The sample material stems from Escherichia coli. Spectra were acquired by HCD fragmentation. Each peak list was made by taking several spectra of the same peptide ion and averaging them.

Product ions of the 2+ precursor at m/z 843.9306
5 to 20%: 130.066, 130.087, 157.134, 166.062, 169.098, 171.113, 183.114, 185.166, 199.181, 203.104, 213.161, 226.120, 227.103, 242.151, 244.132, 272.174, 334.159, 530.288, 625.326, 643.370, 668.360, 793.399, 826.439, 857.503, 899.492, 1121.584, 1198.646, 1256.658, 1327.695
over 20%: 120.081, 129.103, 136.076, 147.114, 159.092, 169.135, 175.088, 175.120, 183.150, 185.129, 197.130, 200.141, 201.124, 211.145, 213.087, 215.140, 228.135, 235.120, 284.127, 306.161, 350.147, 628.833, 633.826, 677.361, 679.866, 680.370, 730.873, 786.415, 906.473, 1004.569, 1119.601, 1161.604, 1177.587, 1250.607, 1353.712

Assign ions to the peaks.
[(120.081, "immonium F"), (159.092, "immonium W"), (175.120, "y1"), (306.161, "a2"), (334.159, "b2"), (350.147, "PHD internal"), (530.288, "y4"), (628.833, "y10^2+"), (643.370, "y5"), (668.360, "y11-H2O^2+"), (677.361, "y11^2+"), (857.503, "y7"), (1004.569, "y8"), (1119.601, "y9"), (1256.658, "y10"), (1353.712, "y11")]

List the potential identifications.
FWPHDFTLLAHFR
Certainty: high, 99%